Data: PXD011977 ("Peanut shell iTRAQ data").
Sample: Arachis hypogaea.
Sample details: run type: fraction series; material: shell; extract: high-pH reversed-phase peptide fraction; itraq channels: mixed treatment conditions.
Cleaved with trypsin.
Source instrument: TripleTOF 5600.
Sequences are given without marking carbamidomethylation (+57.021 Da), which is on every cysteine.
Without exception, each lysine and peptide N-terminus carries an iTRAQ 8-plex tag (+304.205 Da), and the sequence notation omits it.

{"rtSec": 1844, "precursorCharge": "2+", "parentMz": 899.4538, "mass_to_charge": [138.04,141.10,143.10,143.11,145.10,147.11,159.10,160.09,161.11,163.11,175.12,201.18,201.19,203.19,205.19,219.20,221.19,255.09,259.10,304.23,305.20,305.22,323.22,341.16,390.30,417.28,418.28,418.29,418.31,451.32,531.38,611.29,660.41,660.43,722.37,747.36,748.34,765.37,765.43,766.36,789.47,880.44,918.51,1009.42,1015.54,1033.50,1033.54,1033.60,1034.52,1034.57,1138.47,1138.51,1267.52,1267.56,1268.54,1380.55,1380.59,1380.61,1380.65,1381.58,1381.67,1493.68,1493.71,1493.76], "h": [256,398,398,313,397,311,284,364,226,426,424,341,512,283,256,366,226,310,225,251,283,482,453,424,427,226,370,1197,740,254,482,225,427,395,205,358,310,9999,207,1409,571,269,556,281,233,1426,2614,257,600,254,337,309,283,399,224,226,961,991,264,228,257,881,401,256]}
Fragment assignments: {"y1 +R": 175.12, "y4 +WYS": 611.29, "y6 +PG": 765.37, "y8 +ED": 1009.42, "y9 +E": 1138.47, "y10 +E": 1267.52, "y11 +L": 1380.61, "b1 +I": 418.29, "b2 +L": 531.38, "b3 +E": 660.43, "b4 +E": 789.47, "b5 +E": 918.51, "b6 +D": 1033.54, "y6-H2O": 747.36, "y6-NH3": 748.34, "b6-H2O": 1015.54, "a1": 390.30, "internal-EE": 259.10, "internal-PGW": 341.16}
Peptide call: ILEEEDPGWYSR
Probability correct: 0.99
Other possibilities: none close
Formula: C74[13C]7H120N19[15N]O26 | Calculated mass: 1796.8888 Da | Share of listed intensity explained: 53% | Bonds covered: 8 of 11 | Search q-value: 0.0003 | Neutral mass: 1796.893 Da | Residues the ladder does not order: P7-G8, W9-S11